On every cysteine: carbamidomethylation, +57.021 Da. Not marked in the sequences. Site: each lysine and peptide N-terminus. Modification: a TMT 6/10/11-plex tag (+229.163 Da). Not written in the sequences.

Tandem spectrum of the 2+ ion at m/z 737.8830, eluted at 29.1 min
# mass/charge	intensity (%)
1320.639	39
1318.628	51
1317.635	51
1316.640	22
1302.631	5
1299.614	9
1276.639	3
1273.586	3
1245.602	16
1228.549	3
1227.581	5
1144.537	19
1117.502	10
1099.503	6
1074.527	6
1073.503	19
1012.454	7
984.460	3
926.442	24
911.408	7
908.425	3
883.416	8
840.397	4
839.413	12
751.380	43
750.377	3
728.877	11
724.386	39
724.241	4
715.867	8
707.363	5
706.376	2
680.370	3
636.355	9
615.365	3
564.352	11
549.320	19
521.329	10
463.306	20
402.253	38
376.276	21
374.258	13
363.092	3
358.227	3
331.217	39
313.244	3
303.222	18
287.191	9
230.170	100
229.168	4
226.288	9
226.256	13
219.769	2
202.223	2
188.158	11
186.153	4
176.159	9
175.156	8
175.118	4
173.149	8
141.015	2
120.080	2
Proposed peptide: TAFSDCTSK
Assignment confidence: secure, 99%
Other possibilities: n/a
Error: -1.7 ppm; Bond coverage: 8 of 8
Ions assigned: 120.080 imm(F); 230.170 cleaved tag; 303.222 a1+; 331.217 b1+; 374.258 a2+; 376.276 y1+; 402.253 b2+; 463.306 y2+; 521.329 a3+; 549.320 b3+; 564.352 y3+; 636.355 b4+; 706.376 y4-H2O+; 707.363 y4-NH3+; 724.386 y4+; 728.877 p-H2O++; 751.380 b5+; 839.413 y5+; 883.416 a6+; 908.425 y6-H2O+; 911.408 b6+; 926.442 y6+; 984.460 a7+; 1012.454 b7+; 1073.503 y7+; 1099.503 b8+; 1144.537 y8+

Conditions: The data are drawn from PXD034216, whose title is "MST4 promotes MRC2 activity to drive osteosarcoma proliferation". The sample is from Homo sapiens. Sample conditions: strain: SaOS-2; material: osteosarcoma cells; tmt mix: MST4 overexpression and empty vector control, three replicates each. The protease here was trypsin. MS instrument: Orbitrap Fusion | fragmentation: HCD.